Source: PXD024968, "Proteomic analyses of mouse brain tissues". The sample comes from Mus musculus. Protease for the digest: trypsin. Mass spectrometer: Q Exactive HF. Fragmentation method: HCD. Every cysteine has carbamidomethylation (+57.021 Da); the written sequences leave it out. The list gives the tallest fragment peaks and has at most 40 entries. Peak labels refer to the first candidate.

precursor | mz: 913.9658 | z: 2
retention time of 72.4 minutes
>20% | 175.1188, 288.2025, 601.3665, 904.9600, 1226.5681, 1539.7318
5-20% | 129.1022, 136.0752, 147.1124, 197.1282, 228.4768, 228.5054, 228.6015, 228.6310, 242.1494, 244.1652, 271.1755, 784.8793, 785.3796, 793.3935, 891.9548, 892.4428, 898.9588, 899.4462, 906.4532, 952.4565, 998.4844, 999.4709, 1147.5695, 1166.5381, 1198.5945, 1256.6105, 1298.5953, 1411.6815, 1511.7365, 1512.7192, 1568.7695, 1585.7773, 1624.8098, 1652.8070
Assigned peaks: y1 +R 175.12; y2 +L 288.20; y5 +ALE 601.37; y15 1585.78; y15^2+ 793.39; b3 +AAV 242.15; b13 1226.57; b16 +ALE 1539.73; b17 +L 1652.81; y2-NH3 271.18; y11-NH3 1256.61; y15-NH3^2+ 784.88; a16 1511.74; a17 1624.81; parent-H2O^2+ 904.96; int. VP 197.13; Imm-Y 136.08; y15-NH3^2+ isotope 785.38
Candidates:
1. AAVPSGASTGIYEALELR with a sodium ion in place of a proton (+21.982 Da); the site is not settled - doubtful